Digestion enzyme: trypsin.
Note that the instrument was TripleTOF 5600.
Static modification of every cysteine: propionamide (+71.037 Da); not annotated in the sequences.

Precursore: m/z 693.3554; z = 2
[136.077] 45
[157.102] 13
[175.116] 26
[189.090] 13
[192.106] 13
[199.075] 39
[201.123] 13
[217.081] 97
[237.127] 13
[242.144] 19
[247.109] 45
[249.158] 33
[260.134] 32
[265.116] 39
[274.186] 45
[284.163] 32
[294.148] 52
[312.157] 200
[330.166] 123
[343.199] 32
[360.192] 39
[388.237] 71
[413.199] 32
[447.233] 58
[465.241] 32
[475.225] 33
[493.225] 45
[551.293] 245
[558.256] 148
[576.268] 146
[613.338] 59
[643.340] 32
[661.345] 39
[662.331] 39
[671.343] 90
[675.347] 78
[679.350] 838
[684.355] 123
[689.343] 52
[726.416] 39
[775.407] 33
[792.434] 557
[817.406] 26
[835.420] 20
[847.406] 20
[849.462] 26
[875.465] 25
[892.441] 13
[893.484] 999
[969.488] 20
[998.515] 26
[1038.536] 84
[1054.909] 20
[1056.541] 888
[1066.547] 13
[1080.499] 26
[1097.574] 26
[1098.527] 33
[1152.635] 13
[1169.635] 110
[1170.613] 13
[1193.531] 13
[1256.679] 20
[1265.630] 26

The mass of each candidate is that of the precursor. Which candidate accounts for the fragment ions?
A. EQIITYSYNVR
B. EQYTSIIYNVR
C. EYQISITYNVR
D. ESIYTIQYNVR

The answer is D.

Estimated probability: 0.99
Peaks accounted for:
- imm. Y, 136.077
- y1, 175.116
- a2, 189.090
- b2-18, 199.075
- internal SI, 201.123
- b2, 217.081
- internal YT-18, 247.109
- internal YT, 265.116
- y2, 274.186
- b3-18, 312.157
- b3, 330.166
- internal TIQ, 343.199
- y3, 388.237
- b4-18, 475.225
- b4, 493.225
- y4, 551.293
- b5-18, 576.268
- y5-17, 662.331
- y5, 679.350
- precursor-18^2+, 684.355
- b6-18, 689.343
- y6-17, 775.407
- y6, 792.434
- b7-18, 817.406
- b7, 835.420
- y7-18, 875.465
- y7, 893.484
- y8-18, 1038.536
- y8, 1056.541
- y9, 1169.635
- y10, 1256.679